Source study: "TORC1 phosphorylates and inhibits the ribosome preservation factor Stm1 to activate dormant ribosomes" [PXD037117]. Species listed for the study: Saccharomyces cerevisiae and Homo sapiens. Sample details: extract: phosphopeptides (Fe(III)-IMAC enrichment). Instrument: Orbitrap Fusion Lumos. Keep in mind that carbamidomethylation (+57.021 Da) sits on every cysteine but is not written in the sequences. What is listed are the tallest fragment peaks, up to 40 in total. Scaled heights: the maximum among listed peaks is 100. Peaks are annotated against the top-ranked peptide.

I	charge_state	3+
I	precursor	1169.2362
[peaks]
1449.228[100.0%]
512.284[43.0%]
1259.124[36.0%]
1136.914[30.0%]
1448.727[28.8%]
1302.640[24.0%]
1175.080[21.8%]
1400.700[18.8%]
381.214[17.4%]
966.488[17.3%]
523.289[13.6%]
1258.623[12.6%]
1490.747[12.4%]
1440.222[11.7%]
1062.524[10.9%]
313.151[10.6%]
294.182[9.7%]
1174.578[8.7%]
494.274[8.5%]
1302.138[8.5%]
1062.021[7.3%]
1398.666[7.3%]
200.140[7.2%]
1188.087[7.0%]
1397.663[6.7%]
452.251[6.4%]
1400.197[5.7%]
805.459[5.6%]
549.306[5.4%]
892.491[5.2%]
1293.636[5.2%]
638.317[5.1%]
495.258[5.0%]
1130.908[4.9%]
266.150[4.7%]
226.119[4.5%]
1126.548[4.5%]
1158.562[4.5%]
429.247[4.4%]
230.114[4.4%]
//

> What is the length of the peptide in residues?
Number of residues: 32.

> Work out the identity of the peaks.
294.182 y2 +FK | 381.214 y3 +S | 452.251 y4 +A | 523.289 y5 +A | 638.317 y6 +D | 1126.548 y10 | 1397.663 y13 +PSS | 1062.021 y19 2+ | 1174.578 y21 2+ +PQ | 1258.623 y23 2+ +PA | 1302.138 y24 2+ +S | 1400.197 y26 2+ +PV | 1448.727 y27 2+ +P | 200.140 b2 +AK | 429.247 b4 +TQ | 1158.562 b11 | 1293.636 y24-NH3 2+ | 1440.222 y27-NH3 2+ | 512.284 b5-H3PO4 | 805.459 b8-H3PO4 | 892.491 b9-H3PO4 | 226.119 int PQ | 230.114 int TQ | 266.150 int PAP | 549.306 int PPVSPA | 1062.524 y19 2+ M+1 | 1175.080 y21 2+ M+1 | 1259.124 y23 2+ M+1 | 1302.640 y24 2+ M+1 | 1398.666 y13 M+1

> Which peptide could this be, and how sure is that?
1) AKTQT[+79.9663]PPVSPAPQPTEERLPSSPVYEDAASFK, probability 0.95
2) AKT[+79.9663]QTPPVSPAPQPTEERLPSSPVYEDAASFK, probability 0.05

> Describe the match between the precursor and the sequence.
The theoretical value, m/z 1169.2344, yields a relative error of +1.5 ppm.

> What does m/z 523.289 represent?
Peak at m/z 523.289, assigned y5: the last 5 residues (AASFK), charge 1+.

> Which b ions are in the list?
b2, b4 and b11.